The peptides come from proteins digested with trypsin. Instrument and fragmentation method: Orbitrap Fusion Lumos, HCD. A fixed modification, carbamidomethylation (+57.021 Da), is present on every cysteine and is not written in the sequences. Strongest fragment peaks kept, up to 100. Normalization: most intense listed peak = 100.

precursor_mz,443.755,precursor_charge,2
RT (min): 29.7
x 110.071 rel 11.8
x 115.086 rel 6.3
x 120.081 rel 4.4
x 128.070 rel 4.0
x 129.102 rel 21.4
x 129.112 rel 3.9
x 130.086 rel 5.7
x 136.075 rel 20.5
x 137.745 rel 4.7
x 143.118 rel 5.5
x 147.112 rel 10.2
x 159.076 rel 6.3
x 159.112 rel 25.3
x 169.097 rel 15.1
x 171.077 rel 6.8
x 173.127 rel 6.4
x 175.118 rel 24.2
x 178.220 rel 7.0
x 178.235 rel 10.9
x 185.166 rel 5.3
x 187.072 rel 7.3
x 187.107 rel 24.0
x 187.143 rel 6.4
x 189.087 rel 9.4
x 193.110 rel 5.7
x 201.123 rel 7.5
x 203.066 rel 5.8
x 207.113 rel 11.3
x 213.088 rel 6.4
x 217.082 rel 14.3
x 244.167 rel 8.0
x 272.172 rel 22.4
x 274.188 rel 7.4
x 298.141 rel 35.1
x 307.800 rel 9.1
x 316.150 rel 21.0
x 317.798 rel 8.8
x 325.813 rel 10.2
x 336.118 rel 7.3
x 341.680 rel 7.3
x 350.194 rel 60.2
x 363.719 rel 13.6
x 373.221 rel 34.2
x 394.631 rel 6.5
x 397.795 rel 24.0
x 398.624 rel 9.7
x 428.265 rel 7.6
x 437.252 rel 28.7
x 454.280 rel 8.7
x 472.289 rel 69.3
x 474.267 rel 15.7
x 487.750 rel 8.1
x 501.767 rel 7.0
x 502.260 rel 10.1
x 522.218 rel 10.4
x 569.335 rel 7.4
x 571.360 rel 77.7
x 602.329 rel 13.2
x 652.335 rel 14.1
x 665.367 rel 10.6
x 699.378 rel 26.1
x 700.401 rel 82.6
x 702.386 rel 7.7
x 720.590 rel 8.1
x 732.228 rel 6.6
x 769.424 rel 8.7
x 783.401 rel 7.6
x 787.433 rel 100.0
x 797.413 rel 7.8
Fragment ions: {"y1+ +R": 175.118, "y2+ +P": 272.172, "y3+ +T": 373.221, "y4+ +V": 472.289, "y5+ +V": 571.360, "y6+ +E": 700.401, "y7+ +S": 787.433, "b2+ +VS": 187.107, "b3+ +E": 316.150, "y4-H2O+": 454.280, "y7-H2O+": 769.424, "b2-H2O+": 169.097, "b3-H2O+": 298.141, "a2+": 159.112, "VT-CO internal": 173.127, "SE-CO internal": 189.087, "VT internal": 201.123, "SE internal": 217.082}
Proposed sequence: VSEVVTPR (confidence 99%)
Mods: none; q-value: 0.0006; Peptide ends: one end was not made by the enzyme